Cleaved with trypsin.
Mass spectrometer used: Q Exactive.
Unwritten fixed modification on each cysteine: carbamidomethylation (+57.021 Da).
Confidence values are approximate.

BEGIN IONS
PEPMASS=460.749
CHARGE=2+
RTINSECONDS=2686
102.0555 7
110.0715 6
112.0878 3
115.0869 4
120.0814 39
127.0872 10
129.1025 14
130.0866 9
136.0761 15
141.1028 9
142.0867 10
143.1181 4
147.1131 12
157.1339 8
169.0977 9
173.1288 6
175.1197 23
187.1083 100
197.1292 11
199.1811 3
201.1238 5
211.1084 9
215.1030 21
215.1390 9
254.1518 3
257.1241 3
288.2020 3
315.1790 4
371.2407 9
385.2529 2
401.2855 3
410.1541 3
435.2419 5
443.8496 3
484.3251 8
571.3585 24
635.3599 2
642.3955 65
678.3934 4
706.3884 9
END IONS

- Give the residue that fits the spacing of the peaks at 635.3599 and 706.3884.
  Between the peaks lies a gap of 71.0285, matching alanine (A), for which the residue mass is 71.0371.

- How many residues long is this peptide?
  It contains 8 residues.

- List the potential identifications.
  DVASLIM(ox)R
Match confidence: highly likely, 95%

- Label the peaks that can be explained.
  112.0878: R-17 immonium; 175.1197: y1; 187.1083: a2; 215.1030: b2; 371.2407: y3-64; 435.2419: y3; 484.3251: y4-64; 571.3585: y5-64; 635.3599: y5; 642.3955: y6-64; 706.3884: y6

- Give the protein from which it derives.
  Tetratricopeptide repeat protein (FUT82_03470, A0A0B7GV29, Treponema phagedenis), residues 305 to 312 (not unique: other genes encoding it, 1).

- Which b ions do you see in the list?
  b2.

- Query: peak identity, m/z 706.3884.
  Assignment for m/z 706.3884: y6, i.e. the last 6 residues (ASLIMR), charge 1+.

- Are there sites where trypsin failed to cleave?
  Count: 0.